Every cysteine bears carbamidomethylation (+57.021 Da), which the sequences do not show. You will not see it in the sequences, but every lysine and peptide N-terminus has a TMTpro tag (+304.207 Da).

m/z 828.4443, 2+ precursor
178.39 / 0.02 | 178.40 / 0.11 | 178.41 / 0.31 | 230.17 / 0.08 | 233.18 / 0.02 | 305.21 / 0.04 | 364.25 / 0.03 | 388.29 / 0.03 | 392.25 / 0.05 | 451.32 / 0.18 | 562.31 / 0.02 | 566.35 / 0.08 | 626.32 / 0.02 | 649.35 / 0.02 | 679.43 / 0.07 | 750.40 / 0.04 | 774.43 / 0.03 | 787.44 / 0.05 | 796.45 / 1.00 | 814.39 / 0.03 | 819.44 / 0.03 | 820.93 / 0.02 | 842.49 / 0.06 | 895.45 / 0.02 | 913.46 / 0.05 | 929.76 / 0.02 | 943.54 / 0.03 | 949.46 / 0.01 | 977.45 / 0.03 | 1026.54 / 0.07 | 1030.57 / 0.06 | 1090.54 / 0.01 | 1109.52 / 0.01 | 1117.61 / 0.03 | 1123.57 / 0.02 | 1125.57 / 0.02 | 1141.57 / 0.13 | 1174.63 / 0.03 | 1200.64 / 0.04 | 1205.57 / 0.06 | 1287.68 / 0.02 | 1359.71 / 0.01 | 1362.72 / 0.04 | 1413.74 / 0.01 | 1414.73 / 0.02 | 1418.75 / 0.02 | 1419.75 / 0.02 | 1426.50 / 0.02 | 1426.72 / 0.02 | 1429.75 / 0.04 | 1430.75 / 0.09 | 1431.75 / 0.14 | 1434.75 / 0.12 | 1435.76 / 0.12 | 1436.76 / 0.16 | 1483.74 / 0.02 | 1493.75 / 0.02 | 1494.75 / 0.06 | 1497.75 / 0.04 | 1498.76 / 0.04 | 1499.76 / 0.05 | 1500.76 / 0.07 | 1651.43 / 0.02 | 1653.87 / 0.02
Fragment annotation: 796.45: precursor-CH4SO++, 451.32: y1, 1141.57: b8-CH4SO, 566.35: y2, 679.43: y3, 1026.54: b7-CH4SO, 1205.57: b8, 1030.57: y6, 842.49: y4, 392.25: b1, 913.46: b6-CH4SO, 305.21: whole tag, 750.40: b5-CH4SO, 1200.64: y8-CH4SO, 814.39: b5, 943.54: y5, 977.45: b6, 1117.61: y7, 819.44: precursor-H2O++, 364.25: a1, 649.35: b4-CH4SO, 562.31: b3-CH4SO, 626.32: b3, 1090.54: b7, 949.46: a6
Assignment: SM[Oxidation]SSTYIDK [0.99]
Monoisotopic mass: 1654.8733 Da | Precursor error: +0.4 ppm | Matched intensity: 53% | Cleavage: one end was not made by the enzyme | Order not shown by the fragments: none

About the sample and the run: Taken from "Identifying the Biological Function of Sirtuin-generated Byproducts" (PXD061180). Sample from Homo sapiens. Sample conditions: strain: HCT116; material: cell lysate; extract: soluble fraction after 48-58 °C heat gradient; multiplexed treatments: water control, O-acetyl-ADP-ribose, ADP-ribose, nicotinamide, NAD, AMP (1 mM each). The digestion used trypsin. MS instrument: Orbitrap Fusion Lumos | fragmentation: HCD.